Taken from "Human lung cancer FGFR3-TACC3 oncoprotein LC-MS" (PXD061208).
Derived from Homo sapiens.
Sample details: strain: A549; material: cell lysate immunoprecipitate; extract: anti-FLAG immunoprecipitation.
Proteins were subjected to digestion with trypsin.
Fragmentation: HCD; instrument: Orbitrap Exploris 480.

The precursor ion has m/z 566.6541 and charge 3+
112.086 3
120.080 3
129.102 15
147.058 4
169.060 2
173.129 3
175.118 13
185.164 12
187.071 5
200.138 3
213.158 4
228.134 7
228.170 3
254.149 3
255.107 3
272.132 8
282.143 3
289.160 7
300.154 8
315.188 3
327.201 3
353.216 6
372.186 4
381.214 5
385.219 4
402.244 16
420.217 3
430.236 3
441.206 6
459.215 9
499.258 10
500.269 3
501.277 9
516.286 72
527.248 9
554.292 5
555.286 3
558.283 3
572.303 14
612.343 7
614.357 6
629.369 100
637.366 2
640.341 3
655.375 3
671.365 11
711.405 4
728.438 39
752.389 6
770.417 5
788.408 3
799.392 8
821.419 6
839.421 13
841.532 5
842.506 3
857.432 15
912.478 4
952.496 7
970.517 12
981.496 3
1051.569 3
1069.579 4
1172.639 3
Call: EGIVKQDSLVINLNR (confident)
Modifications: none; Monoisotopic mass: 1696.9472 Da; Precursor error: -3.9 ppm; Cleavages seen: 10 of 14; Protein: FACT complex subunit SPT16 (SUPT16H, Q9Y5B9); Protein positions: 643-657; Species: Homo sapiens; Residues whose order the peaks leave open: E1-G2, V4-Q6, D7-S8
Annotated peaks:
112.086 3 imm. R-NH3
120.080 3 unknown
129.102 15 unknown
147.058 4 unknown
169.060 2 b2-H2O
173.129 3 unknown
175.118 13 y1
185.164 12 int(IV-CO)
187.071 5 b2
200.138 3 int(IN-CO)
213.158 4 int(IV)
228.134 7 int(IN)
228.170 3 int(VK)
254.149 3 unknown
255.107 3 unknown
272.132 8 y2-NH3
282.143 3 b3-H2O
289.160 7 y2
300.154 8 b3
315.188 3 y5^2
327.201 3 int(VIN)
353.216 6 unknown
372.186 4 int(KQD)
381.214 5 b4-H2O
385.219 4 y3-NH3
402.244 16 y3
420.217 3 b8-H2O^2
430.236 3 unknown
441.206 6 unknown
459.215 9 int(KQDS)
499.258 10 y4-NH3
500.269 3 unknown
501.277 9 unknown
516.286 72 y4
527.248 9 unknown
554.292 5 unknown
555.286 3 unknown
558.283 3 unknown
572.303 14 unknown
612.343 7 y5-NH3
614.357 6 unknown
629.369 100 y5
637.366 2 b6-H2O
640.341 3 b12-NH3^2
655.375 3 b6
671.365 11 unknown
711.405 4 y6-NH3
728.438 39 y6
752.389 6 b7-H2O
770.417 5 unknown
788.408 3 unknown
799.392 8 unknown
821.419 6 unknown
839.421 13 b8-H2O
841.532 5 unknown
842.506 3 unknown
857.432 15 b8
912.478 4 unknown
952.496 7 unknown
970.517 12 b9
981.496 3 unknown
1051.569 3 b10-H2O
1069.579 4 b10
1172.639 3 unknown